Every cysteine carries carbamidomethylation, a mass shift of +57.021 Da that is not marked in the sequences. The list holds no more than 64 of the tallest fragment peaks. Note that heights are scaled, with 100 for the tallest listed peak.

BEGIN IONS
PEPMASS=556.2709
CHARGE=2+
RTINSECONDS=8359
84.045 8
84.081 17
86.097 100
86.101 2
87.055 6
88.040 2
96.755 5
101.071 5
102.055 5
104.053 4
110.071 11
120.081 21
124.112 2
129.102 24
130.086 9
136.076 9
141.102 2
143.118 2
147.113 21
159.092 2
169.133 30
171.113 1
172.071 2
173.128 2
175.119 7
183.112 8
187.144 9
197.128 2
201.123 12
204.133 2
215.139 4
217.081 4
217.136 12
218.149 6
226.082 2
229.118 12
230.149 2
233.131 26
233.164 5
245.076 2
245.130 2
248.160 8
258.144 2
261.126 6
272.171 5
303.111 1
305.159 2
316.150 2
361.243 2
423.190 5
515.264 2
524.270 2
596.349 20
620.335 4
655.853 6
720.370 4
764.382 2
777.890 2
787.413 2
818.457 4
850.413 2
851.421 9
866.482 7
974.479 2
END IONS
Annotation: y1 +K = 147.113; y3 +M(ox)E = 423.190; y6 +DLI = 764.382; y7 +S = 851.421; b2 +M(ox)I = 261.126; y1-H2O = 129.102; y1-NH3 = 130.086; y2-H2O = 258.144; y7-CH4SO = 787.413; b2-CH4SO = 197.128; a2 = 233.131; precursor-CH4SO++ = 524.270; int. ISD = 316.150; E-H2O immonium = 84.045; K-NH3 immonium = 84.081; L/I immonium = 86.097; D immonium = 88.040; E immonium = 102.055; M immonium = 104.053
Best candidate: M(ox)ISDLIM(ox)EK
Chance of being right: 95%
Elemental formula: C46H82N10O17S2
Error: -2.5 ppm
Order not fixed by the main ion series: M1-I2, D4-I6, M7-E8

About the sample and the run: The sample was prepared from Trichoplax sp. H2. Sample conditions: material: whole animals. Peptides were generated by digestion with trypsin. Spectra from Q Exactive, fragmentation method HCD.